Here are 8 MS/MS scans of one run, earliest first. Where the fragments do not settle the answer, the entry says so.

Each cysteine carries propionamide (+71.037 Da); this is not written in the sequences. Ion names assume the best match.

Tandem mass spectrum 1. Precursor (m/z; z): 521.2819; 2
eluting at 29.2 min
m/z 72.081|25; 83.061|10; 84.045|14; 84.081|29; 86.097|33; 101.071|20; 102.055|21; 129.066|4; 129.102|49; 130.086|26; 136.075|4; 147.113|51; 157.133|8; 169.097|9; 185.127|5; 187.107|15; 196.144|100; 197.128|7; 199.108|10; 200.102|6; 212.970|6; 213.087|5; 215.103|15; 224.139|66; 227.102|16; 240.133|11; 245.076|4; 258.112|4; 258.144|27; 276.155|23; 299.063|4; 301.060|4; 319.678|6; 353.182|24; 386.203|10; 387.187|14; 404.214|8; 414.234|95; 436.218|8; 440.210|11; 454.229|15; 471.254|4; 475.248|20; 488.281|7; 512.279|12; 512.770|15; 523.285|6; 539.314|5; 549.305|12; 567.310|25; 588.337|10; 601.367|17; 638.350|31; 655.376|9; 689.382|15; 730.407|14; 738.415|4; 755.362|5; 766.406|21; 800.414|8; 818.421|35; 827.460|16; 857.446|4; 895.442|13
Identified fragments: no assignments
Peptide candidates: no confident match
Measured neutral mass: 1040.549 Da

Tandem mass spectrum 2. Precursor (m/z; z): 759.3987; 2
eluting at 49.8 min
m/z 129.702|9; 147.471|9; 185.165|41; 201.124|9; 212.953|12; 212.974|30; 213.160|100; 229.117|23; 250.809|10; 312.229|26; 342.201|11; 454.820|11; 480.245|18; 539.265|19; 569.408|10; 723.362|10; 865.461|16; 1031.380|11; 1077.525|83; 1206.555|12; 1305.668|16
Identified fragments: 185.17 = a2, 201.12 = internal VE-CO, 213.16 = b2, 229.12 = internal VE, 312.23 = b3, 342.20 = internal LVE, 480.25 = y4, 539.27 = y11 2+, 723.36 = y7, 865.46 = y9, 1077.53 = y11, 1206.56 = y12
Peptide candidates:
1. VLVEPDAASGVAVM(diox)K (40%)
Measured neutral mass: 1516.783 Da

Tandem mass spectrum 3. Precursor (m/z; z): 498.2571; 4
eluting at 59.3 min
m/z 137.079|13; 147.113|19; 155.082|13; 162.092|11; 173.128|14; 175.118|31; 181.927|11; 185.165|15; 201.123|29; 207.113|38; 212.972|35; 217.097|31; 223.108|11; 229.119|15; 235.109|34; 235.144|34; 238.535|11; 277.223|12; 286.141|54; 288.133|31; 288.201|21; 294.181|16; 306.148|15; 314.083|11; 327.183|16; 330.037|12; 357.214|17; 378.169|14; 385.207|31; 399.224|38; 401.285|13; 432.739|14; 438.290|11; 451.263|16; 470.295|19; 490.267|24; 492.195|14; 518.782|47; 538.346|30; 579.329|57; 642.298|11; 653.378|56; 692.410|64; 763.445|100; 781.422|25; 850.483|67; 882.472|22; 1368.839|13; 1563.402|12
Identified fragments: 175.12 = y1, 235.14 = a2, 286.14 = internal DLG, 288.20 = y2, 327.18 = y8 3+, 378.17 = b3, 385.21 = internal VDLG, 401.29 = y3, 432.74 = y7-H2O 2+, 490.27 = y8 2+, 518.78 = y9 2+, 538.35 = y4, 653.38 = y5, 781.42 = y6, 882.47 = y7
Peptide candidates:
1. YVDLGGSYVGPTQN(deam)HILR (98%)
Modifications: deamidation on N14; Error: +1.9 ppm; Bonds covered: 10 of 17; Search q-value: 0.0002; Measured neutral mass: 1988.999 Da

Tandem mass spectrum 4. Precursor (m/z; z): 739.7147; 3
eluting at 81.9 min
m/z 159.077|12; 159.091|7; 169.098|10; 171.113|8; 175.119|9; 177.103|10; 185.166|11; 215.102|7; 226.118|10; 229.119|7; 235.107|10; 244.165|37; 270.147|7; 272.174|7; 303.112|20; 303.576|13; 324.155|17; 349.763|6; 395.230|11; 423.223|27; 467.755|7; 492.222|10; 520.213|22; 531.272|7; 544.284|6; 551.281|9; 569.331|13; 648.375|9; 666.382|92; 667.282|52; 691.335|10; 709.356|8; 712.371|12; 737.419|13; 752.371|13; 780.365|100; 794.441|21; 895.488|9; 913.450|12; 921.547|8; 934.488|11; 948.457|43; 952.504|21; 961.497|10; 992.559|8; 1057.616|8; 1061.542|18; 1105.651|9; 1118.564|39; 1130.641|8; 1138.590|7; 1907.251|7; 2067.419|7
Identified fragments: 159.08 = internal GT, 169.10 = internal PA, 171.11 = internal LG, 226.12 = internal GAP, 229.12 = internal EV, 244.17 = y2, 324.16 = internal PPE, 423.22 = internal PPEV, 467.76 = y10-H2O 2+, 492.22 = a5, 520.21 = b5, 531.27 = b10 2+, 569.33 = y5, 648.38 = y6-H2O, 666.38 = y6, 667.28 = b6, 737.42 = y7, 752.37 = a7, 780.37 = b7, 794.44 = y8, 895.49 = y9, 948.46 = b9, 952.50 = y10, 1061.54 = b10, 1118.56 = b11, 1138.59 = y12-H2O
Peptide candidates:
1. LN(-nh3)DGHFIPALGFGTGAPPEVPK (70%)
Measured neutral mass: 2216.122 Da

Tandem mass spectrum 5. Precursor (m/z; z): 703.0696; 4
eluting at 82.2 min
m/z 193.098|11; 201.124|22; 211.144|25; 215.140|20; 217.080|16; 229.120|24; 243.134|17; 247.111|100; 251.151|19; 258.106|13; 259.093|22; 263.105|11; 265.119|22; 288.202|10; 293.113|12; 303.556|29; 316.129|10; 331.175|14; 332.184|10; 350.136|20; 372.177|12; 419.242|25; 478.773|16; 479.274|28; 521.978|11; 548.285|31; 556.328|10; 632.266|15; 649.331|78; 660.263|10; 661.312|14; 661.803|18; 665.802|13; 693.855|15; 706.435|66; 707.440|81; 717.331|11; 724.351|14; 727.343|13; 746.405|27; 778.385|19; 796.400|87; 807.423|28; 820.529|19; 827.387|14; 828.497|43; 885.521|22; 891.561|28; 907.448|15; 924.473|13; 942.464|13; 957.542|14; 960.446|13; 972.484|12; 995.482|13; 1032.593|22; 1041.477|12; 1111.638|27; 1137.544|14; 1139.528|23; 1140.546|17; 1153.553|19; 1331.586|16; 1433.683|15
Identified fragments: 201.12 = a2, 229.12 = b2, 419.24 = y3, 548.29 = y4, 632.27 = b10 2+, 649.33 = y5, 778.39 = y6-H2O, 796.40 = y6, 907.45 = y7-NH3, 924.47 = y7, 995.48 = y8
Peptide candidates:
1. LDWSHN(deam)FTNM(ox)LGYTDAQFTELMR via the M+2 peak (35%)
2. LDWSHNFTN(deam)M(ox)LGYTDAQFTELMR via the M+2 peak (35%)
3. LDWSHNFTNM(ox)LGYTDAQFTELMR via the M+3 peak (15%)
A deamidated peptide is hard to tell from a heavier isotope of the unmodified one.
Measured neutral mass: 2808.249 Da (M+2 peak)

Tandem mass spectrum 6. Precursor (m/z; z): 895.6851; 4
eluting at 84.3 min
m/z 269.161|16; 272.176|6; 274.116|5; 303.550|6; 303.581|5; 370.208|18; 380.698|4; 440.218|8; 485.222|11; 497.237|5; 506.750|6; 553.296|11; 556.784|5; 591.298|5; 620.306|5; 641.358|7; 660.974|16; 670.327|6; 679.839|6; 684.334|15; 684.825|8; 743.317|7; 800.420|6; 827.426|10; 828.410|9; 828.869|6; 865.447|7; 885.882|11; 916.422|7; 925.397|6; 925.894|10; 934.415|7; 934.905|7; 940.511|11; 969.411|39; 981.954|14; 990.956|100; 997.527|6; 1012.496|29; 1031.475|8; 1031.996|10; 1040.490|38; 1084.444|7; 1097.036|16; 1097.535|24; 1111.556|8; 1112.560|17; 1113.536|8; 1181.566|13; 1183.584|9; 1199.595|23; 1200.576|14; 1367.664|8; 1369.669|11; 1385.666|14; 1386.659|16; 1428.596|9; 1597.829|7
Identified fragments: 269.16 = y2, 274.12 = internal SW, 370.21 = y3, 440.22 = internal PLDN, 553.30 = internal PLDNL, 556.78 = b11 2+, 591.30 = b12-H2O 2+, 641.36 = b6, 660.97 = y17 3+, 684.33 = b13-H2O 2+, 684.83 = b13-NH3 2+, 743.32 = y6, 827.43 = b8, 885.88 = y15 2+, 940.51 = b9, 969.41 = y8, 981.95 = y17-H2O 2+, 990.96 = y17 2+, 997.53 = b10, 1031.48 = y18-H2O 2+, 1032.00 = y18-NH3 2+, 1040.49 = y18 2+, 1084.44 = y9, 1097.04 = y19 2+, 1097.54 = y19 2+ isotope, 1112.56 = b11, 1181.57 = b12-H2O, 1199.60 = b12, 1367.66 = b13-H2O, 1385.67 = b13, 1386.66 = b13 isotope, 1428.60 = y12, 1597.83 = b15
Peptide candidates:
1. KVANLN(deam)GELGDSWIVPLDNLTKDDPEEEDTHL via the M+2 peak (75%)
2. KVAN(deam)LNGELGDSWIVPLDNLTKDDPEEEDTHL via the M+2 peak (15%)
Measured neutral mass: 3578.711 Da (M+2 peak)

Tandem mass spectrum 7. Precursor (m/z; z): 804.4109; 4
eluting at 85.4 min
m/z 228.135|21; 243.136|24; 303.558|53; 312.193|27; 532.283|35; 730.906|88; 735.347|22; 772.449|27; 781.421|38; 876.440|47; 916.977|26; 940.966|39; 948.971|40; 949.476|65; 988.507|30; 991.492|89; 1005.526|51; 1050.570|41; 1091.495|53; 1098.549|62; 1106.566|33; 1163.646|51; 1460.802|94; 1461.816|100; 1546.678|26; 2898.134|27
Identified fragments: 730.91 = y12 2+, 781.42 = y13 2+, 916.98 = y16-CH4SO 2+, 948.97 = y16 2+, 949.48 = y16 2+ isotope, 1005.53 = y17 2+, 1050.57 = y8, 1091.50 = b10, 1163.65 = y9, 1460.80 = y12, 1461.82 = y12 isotope
Peptide candidates:
1. SELSGNFEQVILGMM(ox)TPTVLYDVQELRK via the M+1 peak (45%)
2. SELSGNFEQVILGM(ox)MTPTVLYDVQELRK via the M+1 peak (45%)
Too few site-determining ions to place the modification firmly.
Measured neutral mass: 3213.614 Da (M+1 peak)

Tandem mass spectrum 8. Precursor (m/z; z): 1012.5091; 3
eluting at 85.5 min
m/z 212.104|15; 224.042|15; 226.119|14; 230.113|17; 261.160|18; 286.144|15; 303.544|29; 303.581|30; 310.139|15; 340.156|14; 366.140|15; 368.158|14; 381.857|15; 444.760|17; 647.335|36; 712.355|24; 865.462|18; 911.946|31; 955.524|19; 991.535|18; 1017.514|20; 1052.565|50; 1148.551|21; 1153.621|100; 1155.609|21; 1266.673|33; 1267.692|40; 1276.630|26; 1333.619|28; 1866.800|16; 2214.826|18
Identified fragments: 647.34 = y6, 955.52 = b8, 1017.51 = y9, 1148.55 = y10, 1276.63 = y11, 1333.62 = y12
Peptide candidates:
1. KIDALLDWVTSVGSSEGQMEQLSGNLEK via the M+1 peak (60%)
Measured neutral mass: 3034.505 Da (M+1 peak)

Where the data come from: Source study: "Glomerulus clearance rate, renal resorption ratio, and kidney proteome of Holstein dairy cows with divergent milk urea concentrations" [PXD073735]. This one is from Bos taurus. Experimental condition: strain: German Holstein; material: kidney cortex and medulla; medium: total mixed ration, 15% crude protein. The protein sample was treated with trypsin for digestion. Data acquired on Q Exactive HF.